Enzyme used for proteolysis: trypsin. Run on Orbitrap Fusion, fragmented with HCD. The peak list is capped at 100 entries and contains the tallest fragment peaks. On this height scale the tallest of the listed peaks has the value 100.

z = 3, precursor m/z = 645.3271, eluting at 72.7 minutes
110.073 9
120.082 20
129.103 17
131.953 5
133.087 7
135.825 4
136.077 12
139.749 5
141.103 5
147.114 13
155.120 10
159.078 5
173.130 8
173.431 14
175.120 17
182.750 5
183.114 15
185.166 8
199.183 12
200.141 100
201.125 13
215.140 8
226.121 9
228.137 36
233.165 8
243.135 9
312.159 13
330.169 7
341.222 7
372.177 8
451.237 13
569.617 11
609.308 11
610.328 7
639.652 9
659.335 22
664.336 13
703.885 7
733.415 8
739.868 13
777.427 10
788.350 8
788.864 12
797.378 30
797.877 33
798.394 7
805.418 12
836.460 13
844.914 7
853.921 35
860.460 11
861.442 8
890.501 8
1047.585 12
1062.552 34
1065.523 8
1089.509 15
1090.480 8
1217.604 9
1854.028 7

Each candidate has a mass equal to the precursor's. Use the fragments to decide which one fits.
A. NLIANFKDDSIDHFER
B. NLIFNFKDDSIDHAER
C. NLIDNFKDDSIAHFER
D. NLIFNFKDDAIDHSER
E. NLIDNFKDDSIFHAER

The peptide is NLIDNFKDDSIAHFER (C). Counting the matched b and y ions gives 7 for A, 5 for B, 13 for C, 5 for D and 11 for E.

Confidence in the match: high, 99%
Interpreted peaks:
mz,ion
175.12,y1
451.24,y3
226.12,y3²⁺
659.34,y5
330.17,y5²⁺
1089.51,y9
1217.60,y10
609.31,y10²⁺
739.87,y12²⁺
797.38,y13²⁺
853.92,y14²⁺
569.62,y14³⁺
228.14,b2
341.22,b3
788.86,y13-NH3²⁺
844.91,y14-H2O²⁺
200.14,a2
639.65,precursor-NH3³⁺
173.13,int SI-CO
183.11,int SI-H2O
201.13,int SI
110.07,immonium H
120.08,immonium F
797.88,y13²⁺ isotope